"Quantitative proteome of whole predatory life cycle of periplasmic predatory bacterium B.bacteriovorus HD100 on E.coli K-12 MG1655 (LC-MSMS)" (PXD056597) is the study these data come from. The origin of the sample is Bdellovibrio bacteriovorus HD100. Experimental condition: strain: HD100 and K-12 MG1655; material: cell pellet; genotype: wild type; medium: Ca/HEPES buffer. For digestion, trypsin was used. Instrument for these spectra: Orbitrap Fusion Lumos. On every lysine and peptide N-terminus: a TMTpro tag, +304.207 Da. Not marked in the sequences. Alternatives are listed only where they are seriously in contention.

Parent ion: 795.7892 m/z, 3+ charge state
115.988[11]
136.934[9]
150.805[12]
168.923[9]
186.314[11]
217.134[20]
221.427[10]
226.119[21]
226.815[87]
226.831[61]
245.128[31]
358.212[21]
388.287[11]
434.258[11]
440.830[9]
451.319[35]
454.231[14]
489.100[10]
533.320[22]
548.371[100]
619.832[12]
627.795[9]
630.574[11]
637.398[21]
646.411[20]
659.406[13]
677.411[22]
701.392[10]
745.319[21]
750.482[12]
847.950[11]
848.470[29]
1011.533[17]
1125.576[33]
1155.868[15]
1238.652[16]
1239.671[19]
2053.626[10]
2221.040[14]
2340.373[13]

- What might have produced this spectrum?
  EVLSDYNLPFLLEPK (confidence 99%)

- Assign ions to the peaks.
  m/z 548.371: y2
m/z 451.319: y1
m/z 1125.576: b7
m/z 848.470: b5
m/z 677.411: y3
m/z 533.320: b2
m/z 358.212: internal LPF
m/z 646.411: b3
m/z 1011.533: b6
m/z 1238.652: b8
m/z 659.406: y3-H2O
m/z 434.258: b1